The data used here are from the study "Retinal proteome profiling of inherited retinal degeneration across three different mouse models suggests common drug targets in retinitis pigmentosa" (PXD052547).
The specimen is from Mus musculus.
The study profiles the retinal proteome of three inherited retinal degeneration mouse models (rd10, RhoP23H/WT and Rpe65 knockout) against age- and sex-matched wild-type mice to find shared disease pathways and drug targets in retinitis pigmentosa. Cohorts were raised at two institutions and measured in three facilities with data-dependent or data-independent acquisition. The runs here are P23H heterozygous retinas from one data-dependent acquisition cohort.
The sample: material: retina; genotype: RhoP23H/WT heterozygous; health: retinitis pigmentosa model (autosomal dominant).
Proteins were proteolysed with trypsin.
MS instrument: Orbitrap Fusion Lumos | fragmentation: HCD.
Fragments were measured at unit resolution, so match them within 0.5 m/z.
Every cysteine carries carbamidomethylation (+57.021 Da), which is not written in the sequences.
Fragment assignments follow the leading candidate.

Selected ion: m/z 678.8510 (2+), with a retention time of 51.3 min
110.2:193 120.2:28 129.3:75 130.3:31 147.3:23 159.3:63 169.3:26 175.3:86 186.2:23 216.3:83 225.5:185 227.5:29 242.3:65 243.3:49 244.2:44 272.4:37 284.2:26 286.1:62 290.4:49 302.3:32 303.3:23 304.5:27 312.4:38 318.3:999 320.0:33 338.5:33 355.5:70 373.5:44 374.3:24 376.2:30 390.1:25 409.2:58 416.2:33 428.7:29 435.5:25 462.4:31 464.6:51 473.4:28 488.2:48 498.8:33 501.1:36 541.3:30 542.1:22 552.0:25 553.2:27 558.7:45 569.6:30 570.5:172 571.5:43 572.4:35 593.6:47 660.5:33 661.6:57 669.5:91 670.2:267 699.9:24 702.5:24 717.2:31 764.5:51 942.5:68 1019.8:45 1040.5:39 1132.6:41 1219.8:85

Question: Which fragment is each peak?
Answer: y1 (175.3); y2 (304.5); y3 (435.5); y6 (764.5); y9 (1019.8); y10 (1132.6); y11 (1219.8); b2 (225.5); b3 (338.5); b6 (593.6); y5-NH3 (660.5); b5-H2O (462.4); precursor-H2O 2+ (670.2)

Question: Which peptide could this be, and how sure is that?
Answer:
- HSLAAISLEMER | 0.99

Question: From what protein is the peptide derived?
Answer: Rootletin (Crocc, Q8CJ40), residues 1084 to 1095.